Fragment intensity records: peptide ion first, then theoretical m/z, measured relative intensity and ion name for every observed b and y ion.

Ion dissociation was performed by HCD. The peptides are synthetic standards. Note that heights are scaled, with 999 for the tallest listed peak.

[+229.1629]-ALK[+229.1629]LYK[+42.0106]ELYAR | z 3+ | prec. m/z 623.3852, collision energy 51
175.119 <999> (y1);
301.207 <819> (b1);
386.278 <410> (b3(2+));
414.291 <350> (b2);
442.820 <320> (b4(2+));
522.303 <260> (y4);
524.352 <260> (b5(2+));
246.156 <160> (y2);
609.405 <150> (b6(2+));
409.219 <100> (y3);
771.549 <80> (b3);
984.515 <80> (y7);
651.346 <70> (y5);
673.926 <60> (b7(2+));
821.452 <60> (y6);
1097.599 <50> (y8);
884.633 <40> (b4)

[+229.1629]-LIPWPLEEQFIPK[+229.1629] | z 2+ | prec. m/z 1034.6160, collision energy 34
473.328 <999> (y2);
456.338 <899> (b2);
343.254 <579> (b1);
739.470 <150> (b4);
1329.762 <90> (y9);
586.413 <80> (y3);
1612.894 <70> (y11);
376.276 <50> (y1);
665.384 <40> (y9(2+));
733.481 <40> (y4);
553.391 <30> (b3);
806.950 <30> (y11(2+));
990.582 <30> (y6);
1482.819 <30> (b10);
1595.903 <30> (b11);
861.540 <20> (y5);
863.492 <20> (y12(2+));
949.607 <20> (b6);
1078.650 <20> (b7);
1119.625 <20> (y7);
1207.692 <20> (b8);
1335.751 <20> (b9);
758.424 <10> (y10(2+))

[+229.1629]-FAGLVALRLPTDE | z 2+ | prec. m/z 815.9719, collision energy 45
618.381 <999> (b4);
377.239 <649> (b1);
717.450 <639> (b5);
505.297 <619> (b3);
788.487 <470> (b6);
448.276 <310> (b2);
461.188 <300> (y4);
529.340 <210> (b8(2+));
901.571 <140> (b7);
263.087 <100> (y2);
1254.705 <90> (y12);
364.135 <80> (y3);
148.060 <60> (y1);
742.445 <60> (b12(2+));
574.272 <50> (y5);
730.373 <50> (y6);
1183.668 <50> (y11);
914.494 <40> (y8);
843.457 <30> (y7);
1013.563 <30> (y9);
1126.647 <20> (y10)

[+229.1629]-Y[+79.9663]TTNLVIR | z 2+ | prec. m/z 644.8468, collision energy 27
175.119 <999> (y1);
288.203 <290> (y2);
387.271 <260> (y3);
1114.575 <210> (b7);
1001.491 <190> (b6);
902.422 <120> (b5);
789.338 <80> (b4);
500.355 <50> (y4);
473.200 <40> (b1);
816.494 <30> (y7);
574.248 <20> (b2);
614.398 <20> (y5);
715.446 <20> (y6)

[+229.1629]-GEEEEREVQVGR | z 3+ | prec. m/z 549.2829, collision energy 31
486.765 <999> (y8(2+));
674.319 <539> (b4);
736.365 <260> (b11(2+));
658.320 <200> (b9(2+));
422.243 <180> (y7(2+));
545.277 <170> (b3);
551.286 <150> (y9(2+));
615.807 <120> (y10(2+));
687.378 <110> (y6);
707.854 <110> (b10(2+));
175.119 <100> (y1);
480.235 <90> (b6(2+));
558.336 <90> (y5);
803.362 <90> (b5);
416.234 <80> (b2);
459.267 <80> (y4);
594.291 <70> (b8(2+));
544.757 <60> (b7(2+));
232.140 <40> (y2);
331.209 <40> (y3);
680.329 <10> (y11(2+))

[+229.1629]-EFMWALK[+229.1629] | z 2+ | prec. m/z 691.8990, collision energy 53
359.213 <999> (b1);
506.281 <529> (b2);
637.322 <200> (b3);
376.276 <190> (y1);
489.360 <80> (y2);
560.397 <50> (y3);
823.401 <30> (b4);
894.438 <10> (b5)

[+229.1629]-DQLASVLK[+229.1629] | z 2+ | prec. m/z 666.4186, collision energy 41
345.197 <999> (b1);
473.256 <899> (b2);
376.276 <649> (y1);
744.409 <649> (b5);
586.340 <569> (b3);
657.377 <519> (b4);
489.360 <440> (y2);
746.497 <310> (y5);
675.460 <280> (y4);
843.477 <190> (b6);
588.428 <170> (y3);
859.581 <100> (y6);
987.640 <100> (y7);
956.561 <80> (b7)

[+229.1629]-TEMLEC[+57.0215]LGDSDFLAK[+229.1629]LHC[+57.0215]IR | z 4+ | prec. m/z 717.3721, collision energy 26
880.969 <999> (y13(2+));
833.428 <310> (b5);
704.385 <250> (b4);
852.459 <210> (y12(2+));
937.511 <200> (y14(2+));
591.301 <180> (b3);
794.945 <180> (y11(2+));
993.458 <180> (b6);
678.687 <150> (y15(3+));
625.343 <130> (y14(3+));
1017.527 <110> (y15(2+));
693.916 <100> (y9(2+));
751.429 <100> (y10(2+));
563.839 <80> (y7(2+));
530.299 <70> (y11(3+));
587.649 <70> (y13(3+));
620.381 <70> (y8(2+));
462.946 <60> (y9(3+));
721.701 <50> (y16(3+));
585.293 <40> (y4);
175.119 <30> (y1);
448.234 <30> (y3);
460.260 <30> (b2);
698.377 <30> (y5);
1106.542 <30> (b7);
528.321 <20> (y6(2+));
1082.048 <20> (y16(2+));
376.229 <10> (y7(3+));
501.289 <10> (y10(3+));
807.085 <10> (b17(3+))

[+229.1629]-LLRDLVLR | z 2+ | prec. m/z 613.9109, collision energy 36
175.119 <999> (y1);
500.355 <699> (y4);
1052.703 <509> (b7);
727.466 <440> (b4);
526.855 <180> (b7(2+));
615.382 <160> (y5);
939.619 <160> (b6);
343.254 <140> (b1);
364.237 <140> (b4(2+));
470.313 <120> (b6(2+));
612.439 <90> (b3);
288.203 <70> (y2);
387.271 <40> (y3);
840.550 <40> (b5);
884.568 <40> (y7);
420.779 <30> (b5(2+));
442.787 <30> (y7(2+));
771.484 <20> (y6)